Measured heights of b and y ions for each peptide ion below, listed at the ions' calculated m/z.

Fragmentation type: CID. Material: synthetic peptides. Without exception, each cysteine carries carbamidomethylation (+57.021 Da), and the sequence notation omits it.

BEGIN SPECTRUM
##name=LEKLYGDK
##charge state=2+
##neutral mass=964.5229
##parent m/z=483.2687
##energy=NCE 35
| m/z | Abund | Ion |
| :-: | :-: | :-: |
| 147.113 | 50 | y1 |
| 242.660 | 20 | b4^2 |
| 243.134 | 230 | b2 |
| 262.140 | 50 | y2 |
| 319.161 | 160 | y3 |
| 352.703 | 40 | b6^2 |
| 362.205 | 340 | y6^2 |
| 371.229 | 60 | b3 |
| 410.216 | 30 | b7^2 |
| 426.727 | 140 | y7^2 |
| 595.309 | 500 | y5 |
| 647.376 | 80 | b5 |
| 704.398 | 60 | b6 |
| 723.404 | 999 | y6 |
| 819.425 | 140 | b7 |
| 852.446 | 120 | y7 |
END SPECTRUM

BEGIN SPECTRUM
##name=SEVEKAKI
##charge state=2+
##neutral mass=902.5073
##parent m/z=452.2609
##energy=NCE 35
| m/z | Abund | Ion |
| :-: | :-: | :-: |
| 132.102 | 30 | y1 |
| 217.082 | 749 | b2 |
| 230.168 | 20 | y4^2 |
| 260.197 | 70 | y2 |
| 316.150 | 140 | b3 |
| 331.234 | 90 | y3 |
| 344.224 | 440 | y6^2 |
| 386.714 | 220 | b7^2 |
| 408.745 | 110 | y7^2 |
| 445.193 | 70 | b4 |
| 459.329 | 150 | y4 |
| 573.288 | 50 | b5 |
| 588.372 | 450 | y5 |
| 644.325 | 140 | b6 |
| 687.440 | 999 | y6 |
| 772.420 | 230 | b7 |
END SPECTRUM

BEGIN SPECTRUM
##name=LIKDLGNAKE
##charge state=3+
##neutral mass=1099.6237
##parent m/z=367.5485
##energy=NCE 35
| m/z | Abund | Ion |
| :-: | :-: | :-: |
| 148.060 | 20 | y1 |
| 227.175 | 80 | b2 |
| 231.121 | 10 | y4^2 |
| 320.705 | 30 | b6^2 |
| 347.193 | 60 | y3 |
| 355.270 | 20 | b3 |
| 437.735 | 999 | y8^2 |
| 461.235 | 60 | y4 |
| 470.297 | 20 | b4 |
| 477.293 | 10 | b9^2 |
| 494.277 | 380 | y9^2 |
| 518.257 | 30 | y5 |
| 583.381 | 10 | b5 |
| 640.403 | 10 | b6 |
| 746.368 | 20 | y7 |
END SPECTRUM

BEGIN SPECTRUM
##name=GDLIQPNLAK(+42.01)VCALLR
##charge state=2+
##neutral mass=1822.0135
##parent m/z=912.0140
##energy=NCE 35
| m/z | Abund | Ion |
| :-: | :-: | :-: |
| 286.140 | 40 | b3 |
| 288.203 | 20 | y2 |
| 399.224 | 80 | b4 |
| 401.287 | 20 | y3 |
| 472.324 | 20 | y4 |
| 527.282 | 100 | b5 |
| 632.355 | 130 | y5 |
| 648.876 | 90 | y11^2 |
| 712.906 | 150 | y12^2 |
| 731.423 | 90 | y6 |
| 738.378 | 10 | b7 |
| 769.448 | 30 | y13^2 |
| 825.990 | 20 | y14^2 |
| 851.462 | 40 | b8 |
| 883.503 | 20 | y15^2 |
| 901.529 | 90 | y7 |
| 922.499 | 10 | b9 |
| 972.566 | 120 | y8 |
| 1085.650 | 20 | y9 |
| 1092.605 | 40 | b10 |
| 1191.673 | 80 | b11 |
| 1199.693 | 20 | y10 |
| 1296.746 | 999 | y11 |
| 1351.704 | 20 | b12 |
| 1422.741 | 10 | b13 |
| 1424.804 | 140 | y12 |
| 1535.825 | 30 | b14 |
| 1648.909 | 20 | b15 |
END SPECTRUM

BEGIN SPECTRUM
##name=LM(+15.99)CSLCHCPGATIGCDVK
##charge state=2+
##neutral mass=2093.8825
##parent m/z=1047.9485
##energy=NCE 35
| m/z | Abund | Ion |
| :-: | :-: | :-: |
| 361.208 | 30 | y3 |
| 421.157 | 30 | b3 |
| 460.729 | 10 | y9^2 |
| 521.239 | 30 | y4 |
| 578.260 | 160 | y5 |
| 616.738 | 20 | b10^2 |
| 621.273 | 30 | b5 |
| 657.800 | 30 | y12^2 |
| 691.344 | 80 | y6 |
| 737.815 | 20 | y13^2 |
| 759.322 | 30 | b13^2 |
| 781.304 | 40 | b6 |
| 792.392 | 240 | y7 |
| 794.357 | 20 | y14^2 |
| 837.873 | 50 | y15^2 |
| 863.429 | 80 | y8 |
| 867.848 | 30 | b15^2 |
| 917.889 | 130 | y16^2 |
| 918.363 | 190 | b7 |
| 920.451 | 120 | y9 |
| 925.362 | 230 | b16^2 |
| 974.896 | 110 | b17^2 |
| 991.406 | 160 | y17^2 |
| 1017.503 | 999 | y10 |
| 1078.394 | 250 | b8 |
| 1175.446 | 10 | b9 |
| 1177.534 | 280 | y11 |
| 1303.505 | 130 | b11 |
| 1314.593 | 200 | y12 |
| 1404.553 | 60 | b12 |
| 1474.624 | 150 | y13 |
| 1517.637 | 130 | b13 |
| 1574.658 | 50 | b14 |
| 1587.708 | 20 | y14 |
| 1849.716 | 80 | b16 |
| 1948.784 | 20 | b17 |
END SPECTRUM

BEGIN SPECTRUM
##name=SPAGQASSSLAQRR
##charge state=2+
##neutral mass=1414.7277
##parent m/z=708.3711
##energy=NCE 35
| m/z | Abund | Ion |
| :-: | :-: | :-: |
| 256.129 | 170 | b3 |
| 313.151 | 151 | b4 |
| 331.220 | 38 | y2 |
| 409.236 | 38 | y7^2 |
| 441.209 | 264 | b5 |
| 452.752 | 94 | y8^2 |
| 459.279 | 75 | y3 |
| 488.270 | 189 | y9^2 |
| 512.246 | 245 | b6 |
| 530.316 | 132 | y4 |
| 552.299 | 113 | y10^2 |
| 580.810 | 999 | y11^2 |
| 599.278 | 151 | b7 |
| 616.329 | 773 | y12^2 |
| 621.315 | 170 | b13^2 |
| 643.400 | 207 | y5 |
| 664.855 | 320 | y13^2 |
| 686.310 | 283 | b8 |
| 730.432 | 189 | y6 |
| 773.342 | 57 | b9 |
| 817.464 | 151 | y7 |
| 886.427 | 113 | b10 |
| 904.496 | 170 | y8 |
| 957.464 | 94 | b11 |
| 975.533 | 132 | y9 |
| 1085.522 | 57 | b12 |
| 1103.592 | 38 | y10 |
| 1160.613 | 94 | y11 |
| 1231.650 | 57 | y12 |
| 1241.623 | 811 | b13 |
END SPECTRUM

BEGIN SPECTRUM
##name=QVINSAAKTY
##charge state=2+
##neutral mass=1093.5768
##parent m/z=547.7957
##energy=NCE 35
| m/z | Abund | Ion |
| :-: | :-: | :-: |
| 182.081 | 444 | y1 |
| 228.134 | 333 | b2 |
| 283.129 | 888 | y2 |
| 341.218 | 222 | b3 |
| 411.224 | 555 | y3 |
| 434.232 | 333 | y8^2 |
| 455.261 | 111 | b4 |
| 457.259 | 999 | b9^2 |
| 482.261 | 555 | y4 |
| 553.298 | 222 | y5 |
| 640.330 | 444 | y6 |
| 684.367 | 222 | b7 |
| 754.373 | 777 | y7 |
| 812.462 | 444 | b8 |
| 867.457 | 777 | y8 |
| 913.510 | 222 | b9 |
END SPECTRUM

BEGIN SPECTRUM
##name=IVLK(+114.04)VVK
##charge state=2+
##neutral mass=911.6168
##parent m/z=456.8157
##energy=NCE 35
| m/z | Abund | Ion |
| :-: | :-: | :-: |
| 147.113 | 60 | y1 |
| 213.160 | 300 | b2 |
| 246.181 | 50 | y2 |
| 326.244 | 40 | b3 |
| 345.250 | 60 | y3 |
| 350.739 | 150 | y5^2 |
| 400.274 | 150 | y6^2 |
| 568.382 | 50 | b4 |
| 587.388 | 160 | y4 |
| 667.450 | 60 | b5 |
| 700.472 | 999 | y5 |
| 766.519 | 200 | b6 |
| 799.540 | 50 | y6 |
END SPECTRUM